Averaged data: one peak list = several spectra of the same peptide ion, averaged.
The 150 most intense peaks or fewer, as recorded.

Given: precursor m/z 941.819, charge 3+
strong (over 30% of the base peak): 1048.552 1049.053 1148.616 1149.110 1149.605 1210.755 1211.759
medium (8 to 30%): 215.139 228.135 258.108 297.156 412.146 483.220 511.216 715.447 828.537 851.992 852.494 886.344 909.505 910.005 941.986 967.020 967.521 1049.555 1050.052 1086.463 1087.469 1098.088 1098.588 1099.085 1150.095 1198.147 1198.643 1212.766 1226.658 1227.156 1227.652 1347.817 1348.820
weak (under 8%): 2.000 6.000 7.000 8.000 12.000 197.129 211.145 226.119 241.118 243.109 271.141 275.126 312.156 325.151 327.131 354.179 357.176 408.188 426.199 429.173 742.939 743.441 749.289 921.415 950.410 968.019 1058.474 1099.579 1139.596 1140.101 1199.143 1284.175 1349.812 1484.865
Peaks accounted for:
y7	715.447
y8 +L	828.537
y12	1210.755
y13 +H	1347.817
y14 +H	1484.865
y14^2+	742.939
y16^2+ +FA	851.992
y17^2+ +D	909.505
y18^2+ +D	967.020
y19^2+ +Y	1048.552
y20^2+ +V	1098.088
y21^2+ +T	1148.616
y22^2+ +V	1198.147
y23^2+ +G	1226.658
b3 +GEA	258.108
b5 +NG	429.173
y21-H2O^2+	1139.596
b5-NH3	412.146
b6-NH3	511.216
internal TL-H2O	197.129
internal TL	215.139
internal ANG	243.109
internal NGV	271.141
internal HH	275.126
y14^2+ 13C	743.441
y16^2+ 13C	852.494
y17^2+ 13C	910.005
y18^2+ 13C	967.521
y18^2+ 13C2	968.019
y19^2+ 13C	1049.053
y19^2+ 13C2	1049.555
y19^2+ 13C3	1050.052
y20^2+ 13C	1098.588
y20^2+ 13C2	1099.085
y20^2+ 13C3	1099.579
y21-H2O^2+ 13C	1140.101
y21^2+ 13C	1149.110
y21^2+ 13C2	1149.605
y21^2+ 13C3	1150.095
y22^2+ 13C	1198.643
y22^2+ 13C2	1199.143
y12 13C	1211.759
y12 13C2	1212.766
y23^2+ 13C	1227.156
y23^2+ 13C2	1227.652
y13 13C	1348.820
y13 13C2	1349.812
Sequences that fit:
1. GEANGVTVYDDFAHHPTAILATLAALR [99%]
Molecular formula: C126H195N35O39; Calculated monoisotopic mass: 2822.4351 Da; Matched intensity: 83%; Backbone bonds with an ion: 14 of 26; Protein's organism: Escherichia coli; Order not fixed by the main ion series: G1-A3, F12-A13, P16-I19, A21-R27

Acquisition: The sample was obtained from Escherichia coli. Fragmentation used: HCD.